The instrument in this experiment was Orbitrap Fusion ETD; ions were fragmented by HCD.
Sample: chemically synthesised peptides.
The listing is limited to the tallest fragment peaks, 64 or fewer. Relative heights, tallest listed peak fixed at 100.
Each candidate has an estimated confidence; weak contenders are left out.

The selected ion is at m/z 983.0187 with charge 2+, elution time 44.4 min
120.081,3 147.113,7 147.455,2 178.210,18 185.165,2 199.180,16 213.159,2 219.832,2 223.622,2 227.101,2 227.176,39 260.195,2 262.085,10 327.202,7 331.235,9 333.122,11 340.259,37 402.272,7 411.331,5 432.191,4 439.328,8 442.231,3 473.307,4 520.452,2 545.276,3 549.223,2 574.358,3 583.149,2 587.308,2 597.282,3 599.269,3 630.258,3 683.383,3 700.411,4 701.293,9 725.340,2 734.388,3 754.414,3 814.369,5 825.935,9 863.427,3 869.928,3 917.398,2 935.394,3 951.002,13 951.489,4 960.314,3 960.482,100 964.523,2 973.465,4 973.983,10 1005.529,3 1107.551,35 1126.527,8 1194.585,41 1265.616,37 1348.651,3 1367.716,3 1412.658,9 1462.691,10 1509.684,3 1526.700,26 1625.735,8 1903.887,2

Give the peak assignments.
  147.113 y1 +K
  260.195 y2 +I
  331.235 y3 +A
  402.272 y4 +A
  473.307 y5 +A
  574.358 y6 +T
  734.388 y7 +C(cam)
  863.427 y8 +E
  960.482 y9 +P
  1107.551 y10 +F
  1194.585 y11 +S
  1265.616 y12 +A
  1412.658 y13 +M(ox)
  1526.700 y14 +N
  869.928 y16++ +LV
  227.176 b2 +LI
  340.259 b3 +L
  439.328 b4 +V
  700.411 b6 +NM(ox)
  545.276 y10-H2O++
  1348.651 y13-CH4SO
  1462.691 y14-CH4SO
  1509.684 y14-NH3
  683.383 b6-NH3
  754.414 b7-NH3
  199.180 a2
  411.331 a4
  951.002 p-CH4SO++
  185.165 int(LV-CO)
  213.159 int(LV)
  227.101 int(PE)
  262.085 int(NM(ox))
  327.202 int(LVN)
  333.122 int(NM(ox)A)
  432.191 int(VNM(ox)A)
  630.258 int(PEC(cam)TAA)
  120.081 imm F
  951.489 p-CH4SO++ iso1

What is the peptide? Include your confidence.
LILVNM(ox)ASFPEC(cam)TAAAIK, 99%

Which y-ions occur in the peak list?
y1, y2, y3, y4, y5, y6, y7, y8, y9, y10, y11, y12, y13, y14 and y16.

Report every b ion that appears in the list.
b2, b3, b4 and b6.

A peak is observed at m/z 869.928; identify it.
m/z 869.928 is labelled y16++, which refers to the last 16 residues (LVNMASFPECTAAAIK), charge 2+.